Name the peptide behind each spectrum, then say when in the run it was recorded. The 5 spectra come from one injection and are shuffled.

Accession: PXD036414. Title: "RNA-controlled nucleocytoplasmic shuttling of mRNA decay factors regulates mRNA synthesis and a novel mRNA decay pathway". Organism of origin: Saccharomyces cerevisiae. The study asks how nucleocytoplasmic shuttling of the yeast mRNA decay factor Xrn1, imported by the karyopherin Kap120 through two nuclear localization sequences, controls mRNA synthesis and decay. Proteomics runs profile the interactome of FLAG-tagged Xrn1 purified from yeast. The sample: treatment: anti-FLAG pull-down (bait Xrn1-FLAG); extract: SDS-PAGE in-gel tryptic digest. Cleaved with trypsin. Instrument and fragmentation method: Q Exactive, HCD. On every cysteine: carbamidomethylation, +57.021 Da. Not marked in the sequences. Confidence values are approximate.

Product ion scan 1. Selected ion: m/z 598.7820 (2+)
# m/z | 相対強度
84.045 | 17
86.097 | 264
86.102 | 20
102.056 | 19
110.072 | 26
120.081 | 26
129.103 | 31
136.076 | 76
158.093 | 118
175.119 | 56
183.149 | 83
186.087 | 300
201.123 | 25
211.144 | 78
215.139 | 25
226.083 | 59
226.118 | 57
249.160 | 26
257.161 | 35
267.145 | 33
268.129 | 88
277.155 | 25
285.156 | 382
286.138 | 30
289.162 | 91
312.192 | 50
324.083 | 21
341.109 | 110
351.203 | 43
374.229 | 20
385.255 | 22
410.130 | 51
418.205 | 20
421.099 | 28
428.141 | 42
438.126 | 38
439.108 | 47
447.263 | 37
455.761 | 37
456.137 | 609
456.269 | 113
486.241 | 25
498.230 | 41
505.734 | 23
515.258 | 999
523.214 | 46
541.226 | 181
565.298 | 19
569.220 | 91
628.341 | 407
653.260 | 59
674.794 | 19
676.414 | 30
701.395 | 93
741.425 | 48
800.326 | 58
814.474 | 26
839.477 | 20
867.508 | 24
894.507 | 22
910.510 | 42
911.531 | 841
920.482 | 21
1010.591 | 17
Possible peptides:
#1 (pyro)-QNDDILPENR, confident
What each peak is: 84.05 a(1); 86.10 imm L/I; 102.06 imm E; 158.09 y(1)-NH3; 175.12 y(1); 183.15 int(LP-CO); 211.14 int(LP); 226.08 b(2); 289.16 y(2); 324.08 b(3)-NH3; 341.11 b(3); 418.21 y(3); 428.14 a(4); 438.13 b(4)-H2O; 439.11 b(4)-NH3; 456.14 b(4); 486.24 y(8)(2+); 498.23 y(4)-NH3; 515.26 y(4); 541.23 a(5); 569.22 b(5); 628.34 y(5); 741.43 y(6)
Probable co-eluting peptide: NAVPITPTLNR, 2+, precursor 598.34. Ions: 186.09 b(2); 285.16 b(3); 701.40 y(6); 814.47 y(7); 911.53 y(8)
tR = 75.3 min

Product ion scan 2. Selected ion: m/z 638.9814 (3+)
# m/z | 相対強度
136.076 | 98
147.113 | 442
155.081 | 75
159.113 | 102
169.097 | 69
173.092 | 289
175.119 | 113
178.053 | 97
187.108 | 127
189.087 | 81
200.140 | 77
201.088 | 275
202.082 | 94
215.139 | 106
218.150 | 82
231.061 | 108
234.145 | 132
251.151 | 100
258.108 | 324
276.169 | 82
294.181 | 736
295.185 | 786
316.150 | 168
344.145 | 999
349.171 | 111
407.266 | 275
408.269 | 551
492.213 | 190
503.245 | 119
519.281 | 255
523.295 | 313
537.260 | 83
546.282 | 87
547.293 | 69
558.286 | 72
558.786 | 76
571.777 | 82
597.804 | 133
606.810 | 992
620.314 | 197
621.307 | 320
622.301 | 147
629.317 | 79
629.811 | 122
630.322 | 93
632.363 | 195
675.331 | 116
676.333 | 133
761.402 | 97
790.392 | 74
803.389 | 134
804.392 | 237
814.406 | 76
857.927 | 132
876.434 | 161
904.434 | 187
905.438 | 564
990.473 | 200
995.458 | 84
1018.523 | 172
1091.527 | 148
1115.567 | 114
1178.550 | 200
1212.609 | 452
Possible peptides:
#1 AESTSNIPPLDGEEKEAK, confident
What each peak is: 147.11 y(1); 173.09 a(2); 200.14 y(2)-H2O; 201.09 b(2); 218.15 y(2); 558.29 y(10)(2+); 558.79 y(10)(2+) 13C; 597.80 y(11)-H2O(2+); 606.81 y(11)(2+); 790.39 y(7); 814.41 y(15)(2+); 857.93 y(16)(2+); 905.44 y(8); 1018.52 y(9); 1115.57 y(10); 1212.61 y(11)
tR = 68.4 min

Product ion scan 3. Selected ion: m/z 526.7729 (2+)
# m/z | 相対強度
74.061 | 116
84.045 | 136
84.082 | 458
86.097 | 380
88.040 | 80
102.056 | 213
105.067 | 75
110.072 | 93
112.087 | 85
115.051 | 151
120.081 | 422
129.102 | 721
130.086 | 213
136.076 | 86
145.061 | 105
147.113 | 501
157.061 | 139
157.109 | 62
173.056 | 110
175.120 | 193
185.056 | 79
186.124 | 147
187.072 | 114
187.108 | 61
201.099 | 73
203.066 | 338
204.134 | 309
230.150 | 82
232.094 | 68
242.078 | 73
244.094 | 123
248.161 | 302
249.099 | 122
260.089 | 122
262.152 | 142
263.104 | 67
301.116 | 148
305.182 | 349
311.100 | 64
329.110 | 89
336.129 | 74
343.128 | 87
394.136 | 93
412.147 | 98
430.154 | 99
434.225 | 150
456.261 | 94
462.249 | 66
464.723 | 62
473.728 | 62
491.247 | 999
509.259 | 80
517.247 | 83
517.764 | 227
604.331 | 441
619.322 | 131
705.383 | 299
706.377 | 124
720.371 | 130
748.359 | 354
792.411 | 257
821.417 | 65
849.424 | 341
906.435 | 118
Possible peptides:
#1 RGEIYETGK, confident
What each peak is: 74.06 imm T; 84.05 imm E-H2O; 84.08 imm K-NH3; 86.10 imm L/I; 102.06 imm E; 112.09 imm R-NH3; 129.10 y(1)-H2O; 130.09 y(1)-NH3; 136.08 imm Y; 147.11 y(1); 186.12 y(2)-H2O; 187.11 y(2)-NH3; 204.13 y(2); 305.18 y(3); 434.23 y(4); 456.26 b(4); 517.76 p-H2O(2+); 619.32 b(5); 720.37 a(6); 748.36 b(6); 821.42 y(7)-H2O; 849.42 b(7); 906.44 b(8)
tR = 51.4 min

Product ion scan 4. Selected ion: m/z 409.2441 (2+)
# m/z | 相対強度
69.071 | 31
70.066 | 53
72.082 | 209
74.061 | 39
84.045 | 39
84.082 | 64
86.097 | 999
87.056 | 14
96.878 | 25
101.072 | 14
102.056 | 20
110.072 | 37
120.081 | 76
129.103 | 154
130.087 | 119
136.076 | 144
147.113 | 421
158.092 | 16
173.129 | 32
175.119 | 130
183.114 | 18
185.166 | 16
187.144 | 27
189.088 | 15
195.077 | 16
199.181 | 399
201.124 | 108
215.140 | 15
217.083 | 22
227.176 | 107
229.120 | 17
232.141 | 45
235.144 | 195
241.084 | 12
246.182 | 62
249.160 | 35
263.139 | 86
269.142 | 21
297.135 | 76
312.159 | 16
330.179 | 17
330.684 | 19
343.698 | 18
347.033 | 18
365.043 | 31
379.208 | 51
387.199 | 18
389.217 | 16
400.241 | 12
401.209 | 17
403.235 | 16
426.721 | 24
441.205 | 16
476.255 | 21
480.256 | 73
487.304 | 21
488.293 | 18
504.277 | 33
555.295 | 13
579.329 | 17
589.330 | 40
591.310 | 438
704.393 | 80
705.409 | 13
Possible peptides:
#1 ILSTLDR, confident
What each peak is: 74.06 imm T; 86.10 imm L/I; 158.09 y(1)-NH3; 173.13 int(LS-CO); 175.12 y(1); 183.11 int(LS-H2O); 187.14 int(TL-CO); 189.09 int(ST); 199.18 a(2); 201.12 int(LS); 215.14 int(TL); 227.18 b(2); 229.12 int(LD); 343.70 y(6)-H2O(2+); 400.24 p-H2O(2+); 403.24 y(3); 504.28 y(4); 591.31 y(5); 704.39 y(6)
tR = 65.2 min

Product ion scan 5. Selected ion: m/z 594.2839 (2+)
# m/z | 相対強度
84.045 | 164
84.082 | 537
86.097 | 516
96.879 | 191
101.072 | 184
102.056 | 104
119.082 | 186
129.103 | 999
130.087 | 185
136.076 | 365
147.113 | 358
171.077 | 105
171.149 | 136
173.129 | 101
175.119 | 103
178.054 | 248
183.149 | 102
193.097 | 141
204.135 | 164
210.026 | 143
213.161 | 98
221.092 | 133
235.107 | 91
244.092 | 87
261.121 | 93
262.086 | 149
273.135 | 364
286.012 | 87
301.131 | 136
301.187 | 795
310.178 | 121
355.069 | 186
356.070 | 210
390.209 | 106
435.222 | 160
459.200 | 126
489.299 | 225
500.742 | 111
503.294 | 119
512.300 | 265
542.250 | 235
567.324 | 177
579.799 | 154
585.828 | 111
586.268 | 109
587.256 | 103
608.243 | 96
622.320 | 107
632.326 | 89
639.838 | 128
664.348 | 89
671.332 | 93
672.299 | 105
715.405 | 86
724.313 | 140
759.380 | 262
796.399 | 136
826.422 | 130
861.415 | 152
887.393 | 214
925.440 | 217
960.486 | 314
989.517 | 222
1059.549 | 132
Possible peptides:
#1 NWQHSAYPGK, confident
What each peak is: 84.05 imm Q-NH3; 84.08 imm K-NH3; 101.07 imm Q; 129.10 y(1)-H2O; 130.09 y(1)-NH3; 136.08 imm Y; 147.11 y(1); 204.14 y(2); 273.14 a(2); 301.13 b(2); 301.19 y(3); 435.22 y(8)-H2O(2+); 459.20 int(HSAY); 622.32 y(6); 724.31 b(6); 759.38 y(7)
tR = 59.9 min